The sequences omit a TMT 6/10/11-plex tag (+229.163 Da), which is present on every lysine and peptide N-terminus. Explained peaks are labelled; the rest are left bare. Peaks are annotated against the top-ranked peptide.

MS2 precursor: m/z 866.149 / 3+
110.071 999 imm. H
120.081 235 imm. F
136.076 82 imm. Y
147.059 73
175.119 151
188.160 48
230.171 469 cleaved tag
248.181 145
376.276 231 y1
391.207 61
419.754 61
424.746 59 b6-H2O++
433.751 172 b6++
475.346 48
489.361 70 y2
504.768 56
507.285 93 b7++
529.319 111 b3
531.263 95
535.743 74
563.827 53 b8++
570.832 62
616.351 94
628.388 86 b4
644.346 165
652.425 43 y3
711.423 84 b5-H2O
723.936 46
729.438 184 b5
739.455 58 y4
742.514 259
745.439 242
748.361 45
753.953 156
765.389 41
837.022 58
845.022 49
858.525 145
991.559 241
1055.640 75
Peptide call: GELVTHFLTTDVDSLSYLK
Estimated confidence: almost certain, 99%
Mods: only the fixed ones
Molecular formula: C113[13C]8H192N24[15N]2O36
Monoisotopic mass: 2595.4202 Da
Bonds covered: 10 of 18
Protein match: Transport and Golgi organization protein 2 homolog (TANGO2, Q6ICL3)
Protein positions: 89-107

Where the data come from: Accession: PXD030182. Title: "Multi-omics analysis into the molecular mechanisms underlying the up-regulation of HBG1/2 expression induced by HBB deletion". Sampled organism(s): Homo sapiens. Sample conditions: strain: HUDEP2; material: cells; mixed conditions: wild type and HBB knockout. Proteolytic enzyme: trypsin. The spectra come from LTQ Orbitrap, and fragmentation was by HCD.